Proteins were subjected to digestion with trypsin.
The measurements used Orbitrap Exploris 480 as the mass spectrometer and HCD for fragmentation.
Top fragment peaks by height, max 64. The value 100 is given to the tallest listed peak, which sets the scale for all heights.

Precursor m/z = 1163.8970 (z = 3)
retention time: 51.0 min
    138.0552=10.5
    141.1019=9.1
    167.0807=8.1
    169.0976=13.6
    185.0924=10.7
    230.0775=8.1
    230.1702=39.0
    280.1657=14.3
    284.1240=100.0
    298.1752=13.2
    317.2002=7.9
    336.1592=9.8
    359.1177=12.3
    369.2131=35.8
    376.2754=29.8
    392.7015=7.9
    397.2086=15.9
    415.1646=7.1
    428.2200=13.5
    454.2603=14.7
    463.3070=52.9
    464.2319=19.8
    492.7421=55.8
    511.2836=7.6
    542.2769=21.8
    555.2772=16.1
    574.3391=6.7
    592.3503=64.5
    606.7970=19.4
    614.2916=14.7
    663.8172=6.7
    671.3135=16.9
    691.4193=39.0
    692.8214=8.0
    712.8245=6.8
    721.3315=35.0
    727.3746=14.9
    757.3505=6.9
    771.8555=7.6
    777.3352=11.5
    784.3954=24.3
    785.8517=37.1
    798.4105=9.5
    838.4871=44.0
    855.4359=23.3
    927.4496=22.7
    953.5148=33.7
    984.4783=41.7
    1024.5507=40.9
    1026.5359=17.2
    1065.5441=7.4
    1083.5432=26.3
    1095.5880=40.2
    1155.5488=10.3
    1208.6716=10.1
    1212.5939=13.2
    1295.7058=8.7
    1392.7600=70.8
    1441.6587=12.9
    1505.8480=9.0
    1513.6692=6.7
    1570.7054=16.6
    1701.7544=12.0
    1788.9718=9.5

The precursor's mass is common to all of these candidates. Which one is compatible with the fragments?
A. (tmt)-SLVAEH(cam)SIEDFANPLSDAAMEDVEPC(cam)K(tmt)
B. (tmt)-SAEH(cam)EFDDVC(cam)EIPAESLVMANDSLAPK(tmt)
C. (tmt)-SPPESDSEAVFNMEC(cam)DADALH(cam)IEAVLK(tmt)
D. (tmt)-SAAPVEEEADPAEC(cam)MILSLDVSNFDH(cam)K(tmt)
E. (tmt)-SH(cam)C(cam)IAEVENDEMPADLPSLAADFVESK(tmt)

Pick E, (tmt)-SH(cam)C(cam)IAEVENDEMPADLPSLAADFVESK(tmt). Matched b and y ion counts: 2 for A, 2 for B, 3 for C, 2 for D and 33 for E.

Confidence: good
Fragment matches: 376.2754 -> y1, 463.3070 -> y2, 592.3503 -> y3, 691.4193 -> y4, 838.4871 -> y5, 953.5148 -> y6, 1024.5507 -> y7, 1095.5880 -> y8, 1208.6716 -> y9, 1295.7058 -> y10, 1392.7600 -> y11, 1505.8480 -> y12, 1788.9718 -> y15, 317.2002 -> b1, 511.2836 -> b2, 671.3135 -> b3, 336.1592 -> b3 2+, 784.3954 -> b4, 392.7015 -> b4 2+, 855.4359 -> b5, 428.2200 -> b5 2+, 984.4783 -> b6, 492.7421 -> b6 2+, 1083.5432 -> b7, 542.2769 -> b7 2+, 1212.5939 -> b8, 606.7970 -> b8 2+, 663.8172 -> b9 2+, 1441.6587 -> b10, 721.3315 -> b10 2+, 1570.7054 -> b11, 785.8517 -> b11 2+, 1701.7544 -> b12, 574.3391 -> y3-H2O, 1065.5441 -> b7-H2O, 712.8245 -> b10-NH3 2+, 777.3352 -> b11-NH3 2+, 141.1019 -> int. PA-CO, 167.0807 -> int. PS-H2O, 169.0976 -> int. PA, 185.0924 -> int. PS, 230.0775 -> int. ND, 280.1657 -> int. LPS-H2O, 284.1240 -> int. PAD, 298.1752 -> int. LPS, 359.1177 -> int. END, 369.2131 -> int. PSLA, 397.2086 -> int. PADL, 415.1646 -> int. MPAD, 555.2772 -> int. PSLAAD, 230.1702 -> cleaved tag